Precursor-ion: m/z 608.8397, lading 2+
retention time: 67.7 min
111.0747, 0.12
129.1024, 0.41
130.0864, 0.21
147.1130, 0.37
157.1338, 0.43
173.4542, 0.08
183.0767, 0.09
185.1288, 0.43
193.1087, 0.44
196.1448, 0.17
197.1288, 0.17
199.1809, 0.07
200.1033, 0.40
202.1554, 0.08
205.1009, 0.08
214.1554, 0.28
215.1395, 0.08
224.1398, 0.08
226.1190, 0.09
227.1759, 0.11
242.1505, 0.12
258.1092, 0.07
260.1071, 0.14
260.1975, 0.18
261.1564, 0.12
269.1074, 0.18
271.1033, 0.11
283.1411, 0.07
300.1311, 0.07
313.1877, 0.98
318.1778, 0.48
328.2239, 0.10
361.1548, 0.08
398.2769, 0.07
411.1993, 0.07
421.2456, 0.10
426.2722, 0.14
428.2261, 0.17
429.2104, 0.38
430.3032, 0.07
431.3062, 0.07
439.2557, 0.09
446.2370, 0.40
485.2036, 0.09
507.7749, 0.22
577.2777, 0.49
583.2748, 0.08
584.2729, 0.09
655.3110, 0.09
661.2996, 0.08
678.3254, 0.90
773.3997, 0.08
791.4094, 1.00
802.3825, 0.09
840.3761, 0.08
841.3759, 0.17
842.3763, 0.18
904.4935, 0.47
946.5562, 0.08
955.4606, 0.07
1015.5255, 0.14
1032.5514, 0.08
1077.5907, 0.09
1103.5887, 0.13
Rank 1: IAQIITMQGNK 50%; or IAQILTMQGNK 50%
Observed mass: 1215.665 Da
Ion assignments under the best match:
* 147.1130 = y1
* 261.1564 = y2
* 318.1778 = y3
* 446.2370 = y4
* 577.2777 = y5
* 678.3254 = y6
* 791.4094 = y7
* 904.4935 = y8
* 1032.5514 = y9
* 1103.5887 = y10
* 185.1288 = b2
* 313.1877 = b3
* 426.2722 = b4
* 129.1024 = y1-H2O
* 130.0864 = y1-NH3
* 428.2261 = y4-H2O
* 429.2104 = y4-NH3
* 661.2996 = y6-NH3
* 773.3997 = y7-H2O
* 1015.5255 = y9-NH3
* 507.7749 = y9-H2O^2
* 157.1338 = a2
* 398.2769 = a4
* 197.1288 = internal IT-H2O
* 199.1809 = internal II-CO
* 200.1033 = internal AQ
* 214.1554 = internal QI-CO
* 215.1395 = internal IT
* 227.1759 = internal II
* 242.1505 = internal QI
* 260.1071 = internal MQ
* 300.1311 = internal QGN
* 328.2239 = internal IIT
* 361.1548 = internal TMQ

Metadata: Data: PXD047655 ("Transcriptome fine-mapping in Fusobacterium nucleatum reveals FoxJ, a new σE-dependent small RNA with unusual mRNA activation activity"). The sample is from Fusobacterium nucleatum subsp. nucleatum ATCC 23726. Sample details: strain: ATCC 23726; material: cells; genome: NZ_CP028109.1. Protease for the digest: trypsin. MS/MS on Orbitrap Fusion, fragmentation by HCD.